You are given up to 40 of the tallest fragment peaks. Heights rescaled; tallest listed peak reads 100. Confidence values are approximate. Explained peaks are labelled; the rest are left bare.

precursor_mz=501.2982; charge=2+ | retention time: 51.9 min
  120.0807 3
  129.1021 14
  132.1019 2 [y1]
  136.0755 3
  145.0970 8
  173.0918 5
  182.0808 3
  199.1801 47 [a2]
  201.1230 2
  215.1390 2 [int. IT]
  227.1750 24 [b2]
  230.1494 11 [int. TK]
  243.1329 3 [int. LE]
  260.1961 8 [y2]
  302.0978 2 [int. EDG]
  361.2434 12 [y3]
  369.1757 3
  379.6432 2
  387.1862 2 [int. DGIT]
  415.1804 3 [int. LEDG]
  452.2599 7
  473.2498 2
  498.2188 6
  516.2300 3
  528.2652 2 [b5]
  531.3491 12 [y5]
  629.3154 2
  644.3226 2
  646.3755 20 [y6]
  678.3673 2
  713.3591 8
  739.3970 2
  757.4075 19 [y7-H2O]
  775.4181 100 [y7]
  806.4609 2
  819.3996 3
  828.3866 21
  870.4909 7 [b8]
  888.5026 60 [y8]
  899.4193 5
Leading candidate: ILEDGITKL, confident, 99%
PTMs: none | Chemical formula: C45H80N10O15 | Calculated monoisotopic mass: 1000.5805 Da | Mass error: +1.4 ppm | Share of listed intensity explained: 76% | Cleavages seen: 8 of 8 | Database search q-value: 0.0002 | Protein: Plexin-C1 (PLXNC1, O60486) | Location: 1278-1286 | Organism: Homo sapiens

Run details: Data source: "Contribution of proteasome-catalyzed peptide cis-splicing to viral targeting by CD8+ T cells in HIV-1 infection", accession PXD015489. Biological source: Homo sapiens. Sample details: strain: C8166; material: T cell line cells; treatment: uninfected; extract: HLA class I-bound peptides (W6/32 immunoprecipitation). No protease step here; the peptides were measured undigested. These spectra were measured on Orbitrap Fusion Lumos.